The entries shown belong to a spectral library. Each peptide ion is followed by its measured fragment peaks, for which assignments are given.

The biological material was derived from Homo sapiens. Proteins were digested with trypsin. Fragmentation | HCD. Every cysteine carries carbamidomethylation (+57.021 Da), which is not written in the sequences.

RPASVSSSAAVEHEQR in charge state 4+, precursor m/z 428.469
127.087  6%
129.102  24%
131.081  11% = int. AS-CO
136.076  35%
141.102  18% = int. PA-CO
143.118  10% = int. AV-CO
147.076  11% = int. SS-CO
147.113  11%
149.045  14%
156.077  18%
157.061  13% = int. SS-H2O
159.077  9% = int. AS
169.097  9% = int. PA
171.113  6% = int. AV
173.128  17%
175.072  9% = int. SS
175.119  27% = y1
193.098  12%
206.704  25%
206.729  20%
208.954  28%
226.082  6%
228.097  5%
230.114  11% = int. SAA
235.119  29%
244.092  6%
244.165  10%
253.130  51%
254.161  5% = b2
303.177  23% = y2
318.922  6%
325.199  13% = b3
341.018  30%
359.028  100%
368.159  5%
384.235  20% = a4
394.220  44% = b4-H2O
399.199  12% = y6++
412.230  86% = b4
432.219  13% = y3
434.715  19% = y7++
465.766  6%
466.269  14%
470.233  5% = y8++
470.738  10%
476.236  32%
483.305  35% = a5
511.298  46% = b5
513.751  16% = y9++
557.267  6% = y10++
557.774  12%
569.279  45% = y4
580.315  13% = b6-H2O
582.777  11%
594.810  5%
598.330  10% = b6
600.783  5% = y11++
698.321  54% = y5
797.390  34% = y6
861.467  14%
862.468  16%
868.422  27% = y7
939.444  5%
1026.485  5% = y9
Estimated confidence: very strong, 99%

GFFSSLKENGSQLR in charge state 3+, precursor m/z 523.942
101.072  2% = imm Q
102.056  4% = imm E
103.055  3%
104.054  2%
110.072  3%
120.082  100% = imm F
129.103  31%
133.044  3%
136.076  18%
137.117  2%
147.113  3%
159.092  2%
173.129  4%
175.120  5% = y1
177.103  54% = a2
185.130  2%
185.166  2%
192.103  2%
193.098  2%
205.098  12% = b2
207.114  8% = int. FS-CO
217.098  3% = int. FS-H2O
235.108  5% = int. FS
237.124  15%
242.188  3% = int. LK
256.167  3%
265.119  3%
267.152  2%
270.146  4%
288.205  2% = y2
304.131  7% = int. FSS-H2O
307.145  5%
322.142  2% = int. FSS
416.262  2% = y3
417.761  3%
463.237  2%
466.254  12% = y8++
503.297  2% = y4
539.680  2%
541.195  2%
557.802  3% = y10-NH3++
560.318  8% = y5
565.298  4%
566.312  16% = y10++
592.307  2%
600.823  4% = y11-H2O++
601.315  4% = y11-NH3++
601.818  4% = y11-NH3++ isotope
609.828  32% = y11++
626.393  2%
638.396  2%
671.738  2%
674.359  22% = y6
678.385  2%
683.363  26% = y12++
785.388  2% = y7-H2O
786.390  3%
803.403  29% = y7
805.401  2%
834.511  2%
914.474  2% = y8-NH3
931.498  12% = y8
1044.583  2% = y9
1131.617  2% = y10
Estimated confidence: very strong, 99%

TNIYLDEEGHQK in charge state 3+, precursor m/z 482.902
101.072  6% = imm Q
102.056  20% = imm E
110.072  35% = imm H
113.035  6%
120.081  60%
129.066  25%
129.103  45% = y1-H2O
130.087  31% = y1-NH3
136.076  100% = imm Y
141.066  6%
147.113  33% = y1
156.077  15%
159.092  7%
165.103  7%
171.077  17%
173.081  7%
181.061  12%
183.113  25%
188.103  6% = a2
198.088  8% = b2-H2O
199.072  19% = b2-NH3
200.140  20% = int. NI-CO
201.124  46% = int. LD-CO
204.135  10%
216.098  73% = b2
217.082  10% = int. DE-CO
217.106  15%
228.135  7% = int. NI
229.118  16% = int. LD
234.145  10%
240.134  7%
244.166  7%
245.078  8% = int. DE
249.160  67% = int. IY-CO
257.161  6% = y2-H2O
258.145  16% = y2-NH3
275.172  9% = y2
277.156  19% = int. IY
284.161  26%
329.183  6% = b3
346.176  8%
355.166  7% = y6-H2O++
412.231  6% = y3
421.685  14% = y7++
447.225  14%
469.254  21% = y4
472.216  8%
478.227  16% = y8++
546.815  12%
547.309  7%
559.760  14% = y9++
595.798  7%
598.298  17% = y5
638.313  10%
696.256  8%
709.320  9% = y6-H2O
727.336  17% = y6
735.316  7%
739.325  11%
817.370  9%
842.365  51% = y7
844.356  7%
955.452  22% = y8
1119.502  7%
Estimated confidence: very strong, 99%

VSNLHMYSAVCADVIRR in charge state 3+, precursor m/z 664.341
101.072  25%
110.072  34% = imm H
120.082  7%
129.103  7%
133.044  8% = imm C(cam)
136.077  10% = imm Y
157.134  24%
159.113  10% = a2
175.120  30% = y1
185.129  15%
187.108  12% = b2
187.145  19%
200.140  22% = int. NL-CO
202.084  7% = int. SN
215.140  7%
228.135  7% = int. NL
251.152  7% = int. LH
269.108  11% = int. HM
272.191  29% = y4++
283.142  17% = b3-H2O
301.152  31% = b3
334.697  9%
386.242  11%
523.303  16% = a5
526.598  35%
543.375  11% = y4
551.296  16% = b5
564.289  8% = y14+++
573.811  15% = y10++
581.339  10%
596.660  11%
596.996  15%
602.308  10% = y15+++
602.640  19% = y15+++ isotope
624.855  14%
631.317  36% = y16+++
635.305  7%
655.340  53% = y11++
658.332  13% = p-H2O+++
658.669  21% = p-NH3+++
659.693  7%
668.388  23%
675.376  50%
682.334  11% = b6
705.859  7%
720.861  85% = y12++
731.920  30%
754.390  12%
781.383  8%
782.443  18%
789.391  100% = y13++
830.457  8%
830.954  13%
839.464  35%
845.936  16% = y14++
846.432  22% = y14++ isotope
872.447  11% = y7-NH3
894.980  14%
902.953  12% = y15++
903.476  29%
904.499  10%
946.469  13% = y16++
951.958  7%
1003.473  7% = b9
Estimated confidence: very strong, 99%